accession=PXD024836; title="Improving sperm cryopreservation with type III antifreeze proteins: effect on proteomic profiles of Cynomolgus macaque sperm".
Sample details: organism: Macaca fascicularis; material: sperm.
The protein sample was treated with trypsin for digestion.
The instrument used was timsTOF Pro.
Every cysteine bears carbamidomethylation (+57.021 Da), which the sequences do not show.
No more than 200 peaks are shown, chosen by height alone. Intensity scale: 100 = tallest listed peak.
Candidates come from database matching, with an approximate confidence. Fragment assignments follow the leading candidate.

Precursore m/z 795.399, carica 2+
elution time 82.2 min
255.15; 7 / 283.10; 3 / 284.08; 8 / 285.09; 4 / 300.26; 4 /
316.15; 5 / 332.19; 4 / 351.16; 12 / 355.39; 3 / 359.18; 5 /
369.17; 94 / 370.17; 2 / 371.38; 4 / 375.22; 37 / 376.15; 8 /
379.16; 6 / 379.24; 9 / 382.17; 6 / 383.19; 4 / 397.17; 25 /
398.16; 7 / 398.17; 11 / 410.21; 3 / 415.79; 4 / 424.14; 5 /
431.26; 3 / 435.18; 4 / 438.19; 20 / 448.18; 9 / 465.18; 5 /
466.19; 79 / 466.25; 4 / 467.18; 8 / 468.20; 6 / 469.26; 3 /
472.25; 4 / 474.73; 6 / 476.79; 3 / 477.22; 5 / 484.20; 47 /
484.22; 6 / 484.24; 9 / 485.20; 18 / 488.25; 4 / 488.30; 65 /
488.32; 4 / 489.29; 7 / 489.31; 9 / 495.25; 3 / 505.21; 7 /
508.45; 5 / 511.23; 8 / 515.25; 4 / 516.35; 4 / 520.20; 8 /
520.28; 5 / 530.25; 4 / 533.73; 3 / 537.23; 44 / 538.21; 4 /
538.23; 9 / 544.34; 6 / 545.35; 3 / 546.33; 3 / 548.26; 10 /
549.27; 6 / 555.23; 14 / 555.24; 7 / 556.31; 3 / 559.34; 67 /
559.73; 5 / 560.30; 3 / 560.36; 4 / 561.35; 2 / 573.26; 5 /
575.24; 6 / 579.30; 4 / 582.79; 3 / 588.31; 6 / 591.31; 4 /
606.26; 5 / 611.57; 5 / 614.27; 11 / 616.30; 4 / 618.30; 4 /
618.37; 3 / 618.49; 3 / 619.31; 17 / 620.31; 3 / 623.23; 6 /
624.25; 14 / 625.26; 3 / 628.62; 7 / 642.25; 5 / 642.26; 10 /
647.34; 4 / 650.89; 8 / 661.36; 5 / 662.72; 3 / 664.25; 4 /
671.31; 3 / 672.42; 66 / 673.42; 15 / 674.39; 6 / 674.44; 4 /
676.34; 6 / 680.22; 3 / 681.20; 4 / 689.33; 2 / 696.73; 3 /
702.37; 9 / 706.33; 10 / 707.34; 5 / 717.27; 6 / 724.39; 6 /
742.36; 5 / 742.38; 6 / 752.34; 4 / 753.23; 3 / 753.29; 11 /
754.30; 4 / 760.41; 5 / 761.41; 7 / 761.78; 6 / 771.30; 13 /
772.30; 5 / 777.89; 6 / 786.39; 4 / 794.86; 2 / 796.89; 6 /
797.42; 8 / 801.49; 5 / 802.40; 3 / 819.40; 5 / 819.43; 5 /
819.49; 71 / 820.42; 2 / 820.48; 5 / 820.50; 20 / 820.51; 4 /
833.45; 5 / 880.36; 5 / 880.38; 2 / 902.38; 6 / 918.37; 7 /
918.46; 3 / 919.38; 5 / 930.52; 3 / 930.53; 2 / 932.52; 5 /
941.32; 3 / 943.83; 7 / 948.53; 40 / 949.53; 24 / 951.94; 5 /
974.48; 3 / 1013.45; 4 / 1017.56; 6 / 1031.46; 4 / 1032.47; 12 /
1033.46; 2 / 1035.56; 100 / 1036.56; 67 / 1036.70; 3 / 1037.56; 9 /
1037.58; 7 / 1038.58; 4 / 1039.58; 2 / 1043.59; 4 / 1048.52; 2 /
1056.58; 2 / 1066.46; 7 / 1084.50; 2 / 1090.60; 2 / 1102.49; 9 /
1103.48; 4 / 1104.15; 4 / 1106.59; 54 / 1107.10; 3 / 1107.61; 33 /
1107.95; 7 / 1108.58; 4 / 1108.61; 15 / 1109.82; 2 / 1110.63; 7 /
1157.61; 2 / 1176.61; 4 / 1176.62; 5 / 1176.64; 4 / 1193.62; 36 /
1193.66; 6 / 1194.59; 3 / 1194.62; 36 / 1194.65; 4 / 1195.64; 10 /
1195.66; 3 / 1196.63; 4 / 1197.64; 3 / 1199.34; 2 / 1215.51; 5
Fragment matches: y3+ (375.22), y4+ (488.30), y5+ (559.34), y6+ (672.42), y7+ (819.49), y8+ (948.53), y9+ (1035.56), y10+ (1106.59), y11+ (1193.62), b3+ (284.08), b4+ (397.17), b5+ (484.20), b6+ (555.24), b7+ (642.26), b8+ (771.30), b9+ (918.37), b10+ (1031.46), b11+ (1102.49), y7-H2O+ (801.49), y8-H2O+ (930.52), y8-NH3++ (466.25), y9-H2O+ (1017.56), y11-NH3+ (1176.62), y11-H2O++ (588.31), y13-H2O++ (702.37), b4-H2O+ (379.16), b5-H2O+ (466.19), b6-H2O+ (537.23), b6-NH3+ (538.21), b7-H2O+ (624.25), b8-H2O+ (753.29), b10-H2O+ (1013.45), b11-H2O+ (1084.50), a4+ (369.17), a7+ (614.27), precursor-H2O++ (786.39), internal DIS (316.15), internal FLA (332.19), internal ASEF (435.18), b4+ isotope (398.17), b5+ isotope (485.20), b6-H2O+ isotope (538.23), y6+ isotope (673.42), b8-H2O+ isotope (754.30), b8+ isotope (772.30), y7+ isotope (820.50), y8+ isotope (949.53), y9+ isotope (1036.56), y9+ 2nd isotope (1037.56), y10+ isotope (1107.61), y10+ 2nd isotope (1108.61), y11+ isotope (1194.62), y11+ 2nd isotope (1195.64), y11+ 3rd isotope (1196.63)
Peptide call: (pyro)-QGDISASEFLALVEK
Assignment confidence: confident, 99%
Alternatives: none found
Formula: C71H112N16O25
Explained intensity: 64%
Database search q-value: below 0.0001
Stretches of unproven order: Q1-D3, V13-K15